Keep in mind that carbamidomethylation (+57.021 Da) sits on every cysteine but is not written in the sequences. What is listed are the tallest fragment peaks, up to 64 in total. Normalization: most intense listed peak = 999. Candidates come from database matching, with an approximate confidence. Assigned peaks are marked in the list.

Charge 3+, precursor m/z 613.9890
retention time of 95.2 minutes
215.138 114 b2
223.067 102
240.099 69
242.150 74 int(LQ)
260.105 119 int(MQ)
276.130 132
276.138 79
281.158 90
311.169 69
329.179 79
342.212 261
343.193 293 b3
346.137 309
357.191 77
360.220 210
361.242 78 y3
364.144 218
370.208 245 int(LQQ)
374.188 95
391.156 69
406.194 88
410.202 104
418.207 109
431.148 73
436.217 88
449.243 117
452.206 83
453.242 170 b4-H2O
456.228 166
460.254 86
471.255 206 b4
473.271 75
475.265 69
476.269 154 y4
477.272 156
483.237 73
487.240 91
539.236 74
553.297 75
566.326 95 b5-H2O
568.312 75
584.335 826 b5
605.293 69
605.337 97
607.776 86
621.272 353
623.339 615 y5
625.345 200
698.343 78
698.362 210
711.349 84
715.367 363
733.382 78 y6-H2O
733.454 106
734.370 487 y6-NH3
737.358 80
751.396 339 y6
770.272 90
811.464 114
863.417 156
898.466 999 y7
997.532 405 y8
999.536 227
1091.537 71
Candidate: TLQQIMQVFQFDTIK [near certain]
Modifications: none
Calculated monoisotopic mass: 1838.9601 Da
Mass error: -8.1 ppm
Intensity explained: 48%
Source protein: Antithrombin-III (serpinc1, A0A8D0D527)
Residues: 113-127
Observed mass: 1838.945 Da

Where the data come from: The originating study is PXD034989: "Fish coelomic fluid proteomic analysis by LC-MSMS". Digested with trypsin. MS/MS acquired on timsTOF Pro.